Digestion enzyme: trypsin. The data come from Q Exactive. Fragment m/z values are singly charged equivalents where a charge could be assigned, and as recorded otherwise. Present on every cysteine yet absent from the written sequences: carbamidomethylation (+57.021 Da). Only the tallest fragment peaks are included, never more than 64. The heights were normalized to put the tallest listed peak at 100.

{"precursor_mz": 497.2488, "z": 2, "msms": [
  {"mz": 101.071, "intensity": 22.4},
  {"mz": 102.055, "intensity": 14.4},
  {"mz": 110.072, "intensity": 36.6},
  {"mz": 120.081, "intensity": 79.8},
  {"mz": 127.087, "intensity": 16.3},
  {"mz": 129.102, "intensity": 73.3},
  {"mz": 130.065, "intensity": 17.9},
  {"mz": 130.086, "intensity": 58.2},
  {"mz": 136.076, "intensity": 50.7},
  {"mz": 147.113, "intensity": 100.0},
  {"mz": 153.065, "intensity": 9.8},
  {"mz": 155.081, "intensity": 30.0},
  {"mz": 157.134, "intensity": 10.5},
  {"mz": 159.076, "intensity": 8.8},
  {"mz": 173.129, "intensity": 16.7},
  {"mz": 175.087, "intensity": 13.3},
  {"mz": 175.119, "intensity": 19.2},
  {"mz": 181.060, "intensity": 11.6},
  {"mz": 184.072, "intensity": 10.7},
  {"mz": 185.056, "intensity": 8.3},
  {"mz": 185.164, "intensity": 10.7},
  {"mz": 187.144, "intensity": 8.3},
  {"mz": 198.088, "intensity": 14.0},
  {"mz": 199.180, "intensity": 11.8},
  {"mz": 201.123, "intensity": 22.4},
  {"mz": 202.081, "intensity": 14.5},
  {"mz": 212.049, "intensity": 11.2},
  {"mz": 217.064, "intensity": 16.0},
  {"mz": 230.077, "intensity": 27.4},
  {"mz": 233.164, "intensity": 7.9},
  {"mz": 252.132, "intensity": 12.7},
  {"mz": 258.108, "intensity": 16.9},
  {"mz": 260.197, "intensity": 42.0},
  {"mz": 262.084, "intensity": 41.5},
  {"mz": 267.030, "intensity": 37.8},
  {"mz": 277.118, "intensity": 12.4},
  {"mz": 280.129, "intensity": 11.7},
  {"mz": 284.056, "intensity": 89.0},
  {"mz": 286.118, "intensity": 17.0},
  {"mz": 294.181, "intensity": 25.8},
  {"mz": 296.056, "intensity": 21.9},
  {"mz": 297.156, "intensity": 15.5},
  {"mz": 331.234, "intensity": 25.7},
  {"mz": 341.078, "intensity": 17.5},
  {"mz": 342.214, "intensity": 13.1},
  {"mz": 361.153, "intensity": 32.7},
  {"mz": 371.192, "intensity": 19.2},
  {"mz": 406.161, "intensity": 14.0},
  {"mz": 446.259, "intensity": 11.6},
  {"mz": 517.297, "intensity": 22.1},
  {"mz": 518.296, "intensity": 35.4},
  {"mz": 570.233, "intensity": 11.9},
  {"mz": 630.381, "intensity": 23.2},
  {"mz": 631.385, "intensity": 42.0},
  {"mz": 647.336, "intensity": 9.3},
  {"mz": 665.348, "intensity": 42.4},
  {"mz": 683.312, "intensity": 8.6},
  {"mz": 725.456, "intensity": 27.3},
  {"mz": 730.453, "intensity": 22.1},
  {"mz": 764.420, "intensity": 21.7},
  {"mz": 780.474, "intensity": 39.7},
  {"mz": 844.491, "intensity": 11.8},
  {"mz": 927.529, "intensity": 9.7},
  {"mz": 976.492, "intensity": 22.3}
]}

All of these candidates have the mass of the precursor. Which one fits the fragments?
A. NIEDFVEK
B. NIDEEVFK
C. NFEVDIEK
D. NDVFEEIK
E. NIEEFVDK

Option D: NDVFEEIK. Counting the matched b and y ions gives 1 for A, 2 for B, 1 for C, 5 for D and 1 for E.

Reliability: 95%
Explained peaks:
  102.055 imm. E
  120.081 imm. F
  129.102 y_1-18
  130.086 y_1-17
  147.113 y_1
  202.081 a_2
  230.077 b_2
  260.197 y_2
  406.161 internal-FEE
  647.336 y_5-18
  665.348 y_5
  764.420 y_6